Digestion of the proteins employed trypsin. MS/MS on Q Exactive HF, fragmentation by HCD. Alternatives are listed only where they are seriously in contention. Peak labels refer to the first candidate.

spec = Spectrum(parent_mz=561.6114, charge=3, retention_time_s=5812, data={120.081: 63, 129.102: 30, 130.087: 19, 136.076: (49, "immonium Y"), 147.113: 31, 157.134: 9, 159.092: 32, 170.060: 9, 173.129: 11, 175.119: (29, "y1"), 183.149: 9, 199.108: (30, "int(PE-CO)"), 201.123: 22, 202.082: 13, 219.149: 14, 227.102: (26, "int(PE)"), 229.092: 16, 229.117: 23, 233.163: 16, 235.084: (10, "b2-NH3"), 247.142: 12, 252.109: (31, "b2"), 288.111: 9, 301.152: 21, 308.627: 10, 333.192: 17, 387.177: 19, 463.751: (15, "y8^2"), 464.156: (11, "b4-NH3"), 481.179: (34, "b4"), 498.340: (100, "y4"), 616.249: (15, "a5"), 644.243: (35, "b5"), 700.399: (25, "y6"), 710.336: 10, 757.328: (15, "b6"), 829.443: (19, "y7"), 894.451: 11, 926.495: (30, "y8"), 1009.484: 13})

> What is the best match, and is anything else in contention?
1. NHNDYLPESDPLLR: 99%

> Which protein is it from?
Receptor-type guanylate cyclase gcy-28 (gcy-28, Q86GV3, Caenorhabditis elegans), residues 577 to 590 (shared; other genes: 1).

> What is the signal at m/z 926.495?
m/z 926.495 represents y8, namely the last 8 residues (PESDPLLR), charge 1+.

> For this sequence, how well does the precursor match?
Since the calculated m/z is 561.6093, the error works out to +3.8 ppm.

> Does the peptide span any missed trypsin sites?
Count: 0.